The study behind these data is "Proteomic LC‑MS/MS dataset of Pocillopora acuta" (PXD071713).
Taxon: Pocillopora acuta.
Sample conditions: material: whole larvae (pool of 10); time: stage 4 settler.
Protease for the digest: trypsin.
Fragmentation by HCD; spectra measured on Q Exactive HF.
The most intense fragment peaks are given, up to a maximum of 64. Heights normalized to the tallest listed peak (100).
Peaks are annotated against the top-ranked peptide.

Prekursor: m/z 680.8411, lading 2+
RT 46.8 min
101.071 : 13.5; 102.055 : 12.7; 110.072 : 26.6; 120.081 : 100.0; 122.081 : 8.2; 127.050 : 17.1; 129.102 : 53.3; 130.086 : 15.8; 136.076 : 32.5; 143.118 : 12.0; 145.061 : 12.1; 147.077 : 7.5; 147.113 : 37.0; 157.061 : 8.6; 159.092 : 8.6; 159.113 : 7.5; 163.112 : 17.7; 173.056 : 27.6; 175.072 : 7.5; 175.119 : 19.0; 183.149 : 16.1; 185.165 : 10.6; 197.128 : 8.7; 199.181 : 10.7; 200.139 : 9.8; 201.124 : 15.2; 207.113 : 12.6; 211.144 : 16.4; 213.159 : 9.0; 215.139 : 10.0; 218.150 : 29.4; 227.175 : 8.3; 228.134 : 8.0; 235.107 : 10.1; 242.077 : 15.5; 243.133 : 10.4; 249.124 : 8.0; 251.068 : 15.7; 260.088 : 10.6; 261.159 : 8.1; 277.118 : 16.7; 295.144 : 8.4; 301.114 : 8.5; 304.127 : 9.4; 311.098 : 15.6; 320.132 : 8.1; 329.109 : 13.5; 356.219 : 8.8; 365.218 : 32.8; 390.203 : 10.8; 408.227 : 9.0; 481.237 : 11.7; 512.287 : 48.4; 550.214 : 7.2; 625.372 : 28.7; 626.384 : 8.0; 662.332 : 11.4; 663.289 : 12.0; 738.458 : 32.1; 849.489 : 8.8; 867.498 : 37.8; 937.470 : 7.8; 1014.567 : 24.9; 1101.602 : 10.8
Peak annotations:
147.113: y1 +K
218.150: y2 +A
365.218: y3 +F
512.287: y4 +F
625.372: y5 +I
738.458: y6 +L
867.498: y7 +E
1014.567: y8 +F
1101.602: y9 +S
173.056: b2 +GD
260.088: b3 +S
129.102: y1-H2O
130.086: y1-NH3
200.139: y2-H2O
201.124: y2-NH3
849.489: y7-H2O
242.077: b3-H2O
329.109: b4-H2O
145.061: a2
147.077: internal-SS-CO
157.061: internal-SS-H2O
175.072: internal-SS
199.181: internal-LI-CO
207.113: internal-SF-CO
215.139: internal-EL-CO
227.175: internal-LI
235.107: internal-SF
243.133: internal-EL
249.124: internal-FE-CO
261.159: internal-IF
277.118: internal-FE
295.144: internal-FF
356.219: internal-ELI
390.203: internal-FEL
408.227: internal-IFF
102.055: E immonium
120.081: F immonium
Peptide call: GDSSFELIFFAK [99%]
PTMs: none
Chemical formula: C65H93N13O19
Matched intensity: 68%
Bonds covered: 10 of 11
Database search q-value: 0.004
Precursor neutral mass: 1359.668 Da
Peptide ends: one end was not made by the enzyme
Order not fixed by the main ion series: G1-D2